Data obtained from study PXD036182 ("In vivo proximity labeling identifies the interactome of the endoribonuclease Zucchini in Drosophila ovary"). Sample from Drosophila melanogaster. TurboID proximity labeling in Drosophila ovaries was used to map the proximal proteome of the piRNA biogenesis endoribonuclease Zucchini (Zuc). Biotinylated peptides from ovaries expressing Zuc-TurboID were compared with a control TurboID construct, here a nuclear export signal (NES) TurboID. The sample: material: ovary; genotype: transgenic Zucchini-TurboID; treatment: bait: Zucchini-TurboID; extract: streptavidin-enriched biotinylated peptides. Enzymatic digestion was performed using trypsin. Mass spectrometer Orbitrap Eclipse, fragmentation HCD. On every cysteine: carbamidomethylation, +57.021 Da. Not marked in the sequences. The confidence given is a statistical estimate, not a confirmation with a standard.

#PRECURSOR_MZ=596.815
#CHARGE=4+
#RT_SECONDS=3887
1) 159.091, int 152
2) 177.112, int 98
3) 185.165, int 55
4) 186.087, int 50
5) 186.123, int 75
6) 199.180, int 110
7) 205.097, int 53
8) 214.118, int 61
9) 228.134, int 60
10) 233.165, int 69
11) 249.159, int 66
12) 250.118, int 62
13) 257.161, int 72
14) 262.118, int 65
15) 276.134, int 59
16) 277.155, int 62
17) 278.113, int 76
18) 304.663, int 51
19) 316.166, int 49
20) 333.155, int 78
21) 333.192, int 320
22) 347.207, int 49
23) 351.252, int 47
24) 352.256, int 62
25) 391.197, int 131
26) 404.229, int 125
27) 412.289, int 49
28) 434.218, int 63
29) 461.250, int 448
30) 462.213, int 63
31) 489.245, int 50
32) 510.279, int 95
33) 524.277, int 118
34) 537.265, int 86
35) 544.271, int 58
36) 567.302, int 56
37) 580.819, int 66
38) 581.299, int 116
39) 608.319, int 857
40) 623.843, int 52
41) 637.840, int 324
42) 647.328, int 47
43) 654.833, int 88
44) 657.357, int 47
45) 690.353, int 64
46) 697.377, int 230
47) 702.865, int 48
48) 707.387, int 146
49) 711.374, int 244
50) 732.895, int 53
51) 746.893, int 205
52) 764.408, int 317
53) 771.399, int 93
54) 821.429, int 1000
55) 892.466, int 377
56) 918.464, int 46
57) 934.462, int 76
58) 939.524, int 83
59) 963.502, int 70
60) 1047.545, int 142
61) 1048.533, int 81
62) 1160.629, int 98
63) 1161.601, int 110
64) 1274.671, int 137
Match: GKDDKINYLIGGFAAGGVFGAWK (confident)
Formula: C112H166N28O30 | Calculated mass: 2383.2325 Da | Share of listed intensity explained: 78% | Backbone bonds with an ion: 17 of 22 | Stretches of unproven order: G1-K2, D3-K5, W22-K23
Interpreted peaks: 159.09 is imm W; 186.09 is internal-AGG; 186.12 is b(2); 205.10 is internal-GF; 214.12 is internal-GGV; 228.13 is internal-IN; 249.16 is internal-YL-CO; 250.12 is internal-NY-CO; 262.12 is internal-GGF; 276.13 is internal-GFA; 277.16 is internal-YL; 278.11 is internal-NY; 304.66 is y(5)++; 316.17 is y(2)-NH3; 333.16 is internal-GGFA; 333.19 is y(2); 391.20 is internal-INY; 404.23 is y(3); 461.25 is y(4); 462.21 is internal-FGAW; 524.28 is b(9)++; 544.27 is b(5); 580.82 is b(10)++; 608.32 is y(5); 637.84 is b(12)++; 657.36 is b(6); 690.35 is y(6)-NH3; 702.87 is b(13)-NH3++; 707.39 is y(6); 711.37 is b(13)++; 746.89 is b(14)++; 764.41 is y(7); 771.40 is b(7); 821.43 is y(8); 892.47 is y(9); 934.46 is b(8); 963.50 is y(10); 1047.55 is b(9); 1160.63 is b(10); 1274.67 is b(12)